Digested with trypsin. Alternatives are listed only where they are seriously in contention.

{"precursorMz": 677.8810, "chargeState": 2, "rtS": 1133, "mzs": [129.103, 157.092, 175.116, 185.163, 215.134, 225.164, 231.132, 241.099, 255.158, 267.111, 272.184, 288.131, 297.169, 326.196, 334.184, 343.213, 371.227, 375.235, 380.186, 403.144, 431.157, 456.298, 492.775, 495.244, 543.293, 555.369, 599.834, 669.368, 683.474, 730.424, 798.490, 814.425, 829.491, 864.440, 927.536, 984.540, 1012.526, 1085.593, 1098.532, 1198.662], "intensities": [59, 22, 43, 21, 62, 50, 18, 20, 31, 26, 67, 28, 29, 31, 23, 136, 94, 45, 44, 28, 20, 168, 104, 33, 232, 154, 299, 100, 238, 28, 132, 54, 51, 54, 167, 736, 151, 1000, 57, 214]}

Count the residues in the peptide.
Number of residues: 13.

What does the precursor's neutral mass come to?
A neutral mass of 1353.747 Da follows from (m/z − 1.00728) × 2.

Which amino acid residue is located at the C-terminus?
Arginine, i.e. R.

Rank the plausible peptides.
GVITGEN(+0.98)KVIAPR, 0.98

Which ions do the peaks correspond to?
[(175.116, "y1"), (343.213, "y3"), (456.298, "y4"), (555.369, "y5"), (798.490, "y7"), (927.536, "y8"), (984.540, "y9"), (492.775, "y9²⁺"), (1085.593, "y10"), (543.293, "y10²⁺"), (1198.662, "y11"), (599.834, "y11²⁺"), (371.227, "b4"), (129.103, "a2"), (669.368, "parent-NH3²⁺"), (403.144, "internal-TGEN(+0.98)")]

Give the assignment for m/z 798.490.
The ion y7 gives the peak at m/z 798.490; it corresponds to the last 7 residues (NKVIAPR), charge 1+.

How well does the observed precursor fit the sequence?
From the calculated m/z, 677.8881, an error of -10.4 ppm follows.